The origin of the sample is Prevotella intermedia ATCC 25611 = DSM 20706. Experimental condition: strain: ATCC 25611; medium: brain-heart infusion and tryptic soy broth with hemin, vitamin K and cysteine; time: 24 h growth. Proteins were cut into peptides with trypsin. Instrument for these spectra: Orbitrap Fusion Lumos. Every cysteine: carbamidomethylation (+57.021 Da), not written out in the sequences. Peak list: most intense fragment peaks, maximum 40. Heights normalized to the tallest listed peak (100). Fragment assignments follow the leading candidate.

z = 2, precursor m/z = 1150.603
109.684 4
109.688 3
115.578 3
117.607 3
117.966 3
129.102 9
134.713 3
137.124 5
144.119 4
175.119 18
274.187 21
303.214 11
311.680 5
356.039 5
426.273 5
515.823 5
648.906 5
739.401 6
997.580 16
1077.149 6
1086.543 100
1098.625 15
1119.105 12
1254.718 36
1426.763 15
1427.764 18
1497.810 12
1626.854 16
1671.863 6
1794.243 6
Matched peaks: 175.119: y1+, 303.214: y2+, 997.580: y8+, 1098.625: y9+, 1254.718: y11+, 1426.763: y13+, 1497.810: y14+, 1626.854: y15+, 739.401: b7-CH4SO+, 1427.764: y13+ iso1
Best match: LKDM(+15.99)AVEAGN(+0.98)GVTPQQLVEKR [90%]
Bonds covered: 8 of 20
Measured neutral mass: 2299.191 Da